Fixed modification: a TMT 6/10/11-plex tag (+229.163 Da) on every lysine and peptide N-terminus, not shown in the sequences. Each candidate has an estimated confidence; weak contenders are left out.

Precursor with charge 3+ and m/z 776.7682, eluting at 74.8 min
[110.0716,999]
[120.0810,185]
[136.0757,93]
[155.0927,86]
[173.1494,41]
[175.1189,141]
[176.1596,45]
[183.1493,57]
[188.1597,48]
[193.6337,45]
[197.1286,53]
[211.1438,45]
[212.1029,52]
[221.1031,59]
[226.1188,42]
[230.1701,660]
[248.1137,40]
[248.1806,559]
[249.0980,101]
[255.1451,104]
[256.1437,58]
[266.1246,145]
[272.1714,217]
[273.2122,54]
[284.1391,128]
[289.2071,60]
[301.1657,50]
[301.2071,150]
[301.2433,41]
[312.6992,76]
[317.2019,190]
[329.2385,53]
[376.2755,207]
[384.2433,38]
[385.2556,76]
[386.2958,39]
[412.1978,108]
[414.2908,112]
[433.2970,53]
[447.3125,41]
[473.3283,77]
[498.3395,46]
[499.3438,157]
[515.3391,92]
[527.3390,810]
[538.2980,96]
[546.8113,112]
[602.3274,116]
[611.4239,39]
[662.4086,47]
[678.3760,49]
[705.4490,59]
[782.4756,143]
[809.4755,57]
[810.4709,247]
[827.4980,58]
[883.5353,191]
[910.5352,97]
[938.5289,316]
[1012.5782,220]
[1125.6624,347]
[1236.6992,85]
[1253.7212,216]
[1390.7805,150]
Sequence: SPLPWQHQLEGNTLIIPR (very strong, 99%)
Elemental formula: C104[13C]4H171N28[15N]O28
Calculated mass: 2327.2953 Da
Share of listed intensity explained: 68%
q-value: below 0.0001
Precursor neutral mass: 2327.283 Da
Order not fixed by the main ion series: P2-L3, P4-W5, G11-T13
Fragment matches: 175.1189 y1; 272.1714 y2; 385.2556 y3; 498.3395 y4; 611.4239 y5; 883.5353 y8; 1012.5782 y9; 1125.6624 y10; 1253.7212 y11; 1390.7805 y12; 317.2019 b1; 527.3390 b3; 810.4709 b5; 938.5289 b6; 538.2980 b7(2+); 602.3274 b8(2+); 255.1451 y2-NH3; 1236.6992 y11-NH3; 289.2071 a1; 499.3438 a3; 782.4756 a5; 910.5352 a6; 183.1493 PL-CO internal; 211.1438 PL internal; 256.1437 PW-CO internal; 266.1246 QH internal; 284.1391 PW internal; 412.1978 PWQ internal; 110.0716 immonium H; 230.1701 whole tag

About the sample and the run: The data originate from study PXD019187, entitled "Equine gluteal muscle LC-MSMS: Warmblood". Sample origin: Equus caballus. The sample: strain: Warmblood; material: gluteus medius muscle; mixed groups: myofibrillar myopathy and control horses in one TMT10 set; extract: RIPA buffer protein extract, tryptic peptides. Digestion protease: trypsin. Instrument of acquisition: Q Exactive HF.